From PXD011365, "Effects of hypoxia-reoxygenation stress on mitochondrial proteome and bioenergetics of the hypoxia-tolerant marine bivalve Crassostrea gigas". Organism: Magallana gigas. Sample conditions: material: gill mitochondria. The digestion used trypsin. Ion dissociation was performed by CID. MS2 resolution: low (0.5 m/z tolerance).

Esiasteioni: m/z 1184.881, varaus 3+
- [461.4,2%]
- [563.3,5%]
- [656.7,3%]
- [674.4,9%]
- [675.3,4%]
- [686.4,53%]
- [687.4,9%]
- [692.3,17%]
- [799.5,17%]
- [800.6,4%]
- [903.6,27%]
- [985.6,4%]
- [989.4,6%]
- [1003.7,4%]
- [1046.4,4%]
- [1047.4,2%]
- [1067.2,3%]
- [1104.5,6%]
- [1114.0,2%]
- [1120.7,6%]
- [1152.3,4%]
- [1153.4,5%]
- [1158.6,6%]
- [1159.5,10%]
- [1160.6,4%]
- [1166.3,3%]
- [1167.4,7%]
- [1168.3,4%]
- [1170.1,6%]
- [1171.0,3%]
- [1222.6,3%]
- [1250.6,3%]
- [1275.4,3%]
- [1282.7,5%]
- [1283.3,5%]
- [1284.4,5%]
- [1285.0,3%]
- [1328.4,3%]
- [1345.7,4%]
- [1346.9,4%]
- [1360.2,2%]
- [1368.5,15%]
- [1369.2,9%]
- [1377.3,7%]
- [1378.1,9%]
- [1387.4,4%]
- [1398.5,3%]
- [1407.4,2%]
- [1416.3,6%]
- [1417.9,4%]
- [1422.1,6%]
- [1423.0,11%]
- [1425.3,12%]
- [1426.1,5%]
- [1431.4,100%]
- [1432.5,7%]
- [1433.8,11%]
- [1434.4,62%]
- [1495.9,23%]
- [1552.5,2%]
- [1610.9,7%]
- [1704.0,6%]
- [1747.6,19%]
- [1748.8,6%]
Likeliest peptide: TSNFLEPAEGLGEDSTVNM[+15.9949]DNNSESVIPQGAWK (0.90)
Share of listed intensity explained: 72%
Backbone bonds with an ion: 14 of 32
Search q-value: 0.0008
Stretches of unproven order: T1-L5, P7-E9, G12-E13, D14-S15, T16-V17, N18-E24, S25-V26, P28-Q29, G30-A31
Marked peaks:
- 461.4: y4
- 563.3: b5
- 674.4: b6-18
- 686.4: y6
- 687.4: y6 13C
- 692.3: b6
- 799.5: y7
- 800.6: y7 13C
- 903.6: y16^2
- 985.6: y9
- 989.4: b9
- 1003.7: y18^2
- 1046.4: b10
- 1047.4: b10 13C
- 1104.5: y20^2
- 1159.5: b11
- 1160.6: b11 13C
- 1282.7: y24^2
- 1345.7: b13
- 1346.9: b13 13C
- 1368.5: b26-18^2
- 1422.1: y27-18^2
- 1425.3: b27-18^2
- 1431.4: y27^2
- 1434.4: b27^2
- 1495.9: y28^2
- 1610.9: b31^2
- 1704.0: b32^2
- 1747.6: b17